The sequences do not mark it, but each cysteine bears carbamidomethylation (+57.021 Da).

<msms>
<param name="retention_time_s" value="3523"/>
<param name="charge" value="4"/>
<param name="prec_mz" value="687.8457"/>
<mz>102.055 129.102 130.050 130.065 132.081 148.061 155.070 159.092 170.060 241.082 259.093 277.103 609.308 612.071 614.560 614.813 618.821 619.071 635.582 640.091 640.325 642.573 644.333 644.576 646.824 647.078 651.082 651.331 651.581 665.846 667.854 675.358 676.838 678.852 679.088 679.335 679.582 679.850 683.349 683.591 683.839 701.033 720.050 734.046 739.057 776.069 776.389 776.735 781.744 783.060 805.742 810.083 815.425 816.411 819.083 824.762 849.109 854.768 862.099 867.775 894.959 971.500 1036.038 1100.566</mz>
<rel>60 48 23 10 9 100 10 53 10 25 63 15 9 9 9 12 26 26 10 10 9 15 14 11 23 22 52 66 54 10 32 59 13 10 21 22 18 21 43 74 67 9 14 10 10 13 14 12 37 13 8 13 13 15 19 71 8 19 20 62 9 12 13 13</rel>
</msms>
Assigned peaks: 148.061 y1; 683.591 precursor-NH3 4+; 824.762 b21 3+; 683.839 precursor-NH3 4+ isotope; 259.093 y2-H2O; 867.775 b22 3+; 102.055 E immonium; 159.092 W immonium; 683.349 precursor-H2O 4+; 781.744 b20 3+; 130.050 y1-H2O; 854.768 y22 3+; 277.103 y2; 816.411 b14 2+; 720.050 b18 3+; 783.060 y20 3+; 739.057 b19 3+; 665.846 b11 2+; 609.308 b10 2+; 894.959 y15 2+; 701.033 y18 3+
Proposed peptide: WSKMDQLAKELTAEKRLEGQEEE
Estimated probability: 99%
Chemical formula: C117H190N32O42S
Calculated monoisotopic mass: 2747.3436 Da
Precursor error: +3.7 ppm
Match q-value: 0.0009
Taxon: Homo sapiens
Observed mass: 2747.354 Da

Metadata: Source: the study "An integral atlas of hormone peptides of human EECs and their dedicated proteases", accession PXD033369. The sample was prepared from Homo sapiens. Sample conditions: genotype: wild type. There was no protease digestion in this experiment. The spectra were recorded on Orbitrap Exploris 480.